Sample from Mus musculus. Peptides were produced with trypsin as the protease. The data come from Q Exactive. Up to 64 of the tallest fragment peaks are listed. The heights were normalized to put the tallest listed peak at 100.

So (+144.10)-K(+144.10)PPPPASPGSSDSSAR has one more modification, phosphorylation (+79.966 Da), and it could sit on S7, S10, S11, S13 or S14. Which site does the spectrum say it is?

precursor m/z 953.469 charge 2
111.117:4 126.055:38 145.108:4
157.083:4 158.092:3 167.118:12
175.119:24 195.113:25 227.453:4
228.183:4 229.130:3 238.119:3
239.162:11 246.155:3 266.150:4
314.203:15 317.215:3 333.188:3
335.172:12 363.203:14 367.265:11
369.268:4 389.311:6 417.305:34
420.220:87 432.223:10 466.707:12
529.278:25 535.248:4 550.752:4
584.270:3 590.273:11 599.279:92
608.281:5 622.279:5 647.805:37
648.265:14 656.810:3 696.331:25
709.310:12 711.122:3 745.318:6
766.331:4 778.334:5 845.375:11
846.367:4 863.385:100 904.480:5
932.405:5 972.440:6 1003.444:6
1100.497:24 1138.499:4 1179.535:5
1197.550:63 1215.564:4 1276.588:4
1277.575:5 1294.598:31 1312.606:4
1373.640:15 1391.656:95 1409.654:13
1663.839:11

y7 at 709.310, y8 at 766.331 and y9 at 863.385: consistent with S7, not with S10. y6 at 622.279, y7 at 709.310 and y9 at 863.385 can be explained by S7 but not by S11. It is S7, and not S13, that fits y4 at 420.220, y7 at 709.310 and y9 at 863.385. S7 bears the modification, and the peptide is (+144.10)-K(+144.10)PPPPAS(+79.97)PGSSDSSAR.

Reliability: very strong, 99%
Identified fragments: y1 at 175.119 | y2 at 246.155 | y3 at 333.188 | y4 at 420.220 | y5 at 535.248 | y6 at 622.279 | y7 at 709.310 | y8 at 766.331 | y9 at 863.385 | y13^2 at 648.265 | y15^2 at 745.318 | b1 at 417.305 | y1-NH3 at 158.092 | y2-NH3 at 229.130 | y9-H2O at 845.375 | y10-H3PO4 at 932.405 | y10-H3PO4^2 at 466.707 | y11-H3PO4 at 1003.444 | y12-H3PO4 at 1100.497 | y12-H3PO4^2 at 550.752 | y13-H3PO4 at 1197.550 | y13-H3PO4^2 at 599.279 | y14-H3PO4 at 1294.598 | y14-H3PO4^2 at 647.805 | y15-H3PO4 at 1391.656 | y15-H3PO4^2 at 696.331 | a1 at 389.311 | parent-H3PO4^2 at 904.480 | int(PP-CO) at 167.118 | int(PP) at 195.113 | int(PPA) at 266.150 | int(PPPA) at 363.203 | intact tag at 145.108